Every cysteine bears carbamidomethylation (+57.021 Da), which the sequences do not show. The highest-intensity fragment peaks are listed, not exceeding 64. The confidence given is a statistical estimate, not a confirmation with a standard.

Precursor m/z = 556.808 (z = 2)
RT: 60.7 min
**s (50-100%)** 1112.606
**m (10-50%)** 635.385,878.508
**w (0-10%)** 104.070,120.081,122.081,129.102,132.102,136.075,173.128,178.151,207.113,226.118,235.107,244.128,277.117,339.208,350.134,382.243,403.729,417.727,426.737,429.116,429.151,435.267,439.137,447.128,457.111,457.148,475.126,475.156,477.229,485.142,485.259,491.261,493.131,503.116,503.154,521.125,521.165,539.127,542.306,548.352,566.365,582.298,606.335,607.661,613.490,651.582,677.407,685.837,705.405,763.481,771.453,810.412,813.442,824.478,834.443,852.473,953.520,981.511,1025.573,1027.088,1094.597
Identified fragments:
| m/z | ion |
|---|---|
| 435.267 | y3 |
| 548.352 | y4 |
| 635.385 | y5 |
| 763.481 | y6 |
| 382.243 | y6^2+ |
| 878.508 | y7 |
| 1025.573 | y8 |
| 235.107 | b2 |
| 350.134 | b3 |
| 834.443 | b7 |
| 417.727 | b7^2+ |
| 207.113 | a2 |
| 1112.606 | p |
| 120.081 | imm F |
Candidate: SFDKSIRIF [99%]
Mods: none
Chemical formula: C52H81N13O14
Matched intensity: 56%
Backbone bonds with an ion: 7 of 8
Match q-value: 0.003
Species: Homo sapiens
Measured neutral mass: 1111.601 Da

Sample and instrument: Species: Homo sapiens. Enzyme: none (no digestion step). Which instrument? Orbitrap Fusion Lumos.